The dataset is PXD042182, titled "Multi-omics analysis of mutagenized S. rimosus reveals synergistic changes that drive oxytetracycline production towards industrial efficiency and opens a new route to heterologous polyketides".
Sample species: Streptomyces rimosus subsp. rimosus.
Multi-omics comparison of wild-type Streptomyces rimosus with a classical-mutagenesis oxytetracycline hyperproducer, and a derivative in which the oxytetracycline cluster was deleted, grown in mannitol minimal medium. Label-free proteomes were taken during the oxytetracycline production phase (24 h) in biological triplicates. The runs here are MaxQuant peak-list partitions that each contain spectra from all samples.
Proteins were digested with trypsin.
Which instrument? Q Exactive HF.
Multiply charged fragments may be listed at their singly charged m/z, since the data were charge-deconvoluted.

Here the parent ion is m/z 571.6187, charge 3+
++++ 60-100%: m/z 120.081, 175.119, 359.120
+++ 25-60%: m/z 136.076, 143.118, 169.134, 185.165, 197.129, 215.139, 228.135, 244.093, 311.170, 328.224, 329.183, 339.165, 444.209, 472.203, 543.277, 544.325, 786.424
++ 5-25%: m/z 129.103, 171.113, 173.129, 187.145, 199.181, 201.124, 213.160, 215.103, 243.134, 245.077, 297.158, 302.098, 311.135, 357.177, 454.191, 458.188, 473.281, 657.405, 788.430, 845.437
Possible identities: {"QAYAAYQEMLAAGVAR": "90%"}
Mods: none; Elemental formula: C75H117N21O23S; Mass error: -0.5 ppm; Share of listed intensity explained: 17%; Protein: Flavin-dependent thymidylate synthase (thyX, A0ABY3YYY9); Residues the ladder does not order: Q1-E8, A12-A15
Identified fragments:
175.12	y1
136.08	Imm-Y
544.33	y6
473.28	y5
657.41	y7
788.43	y8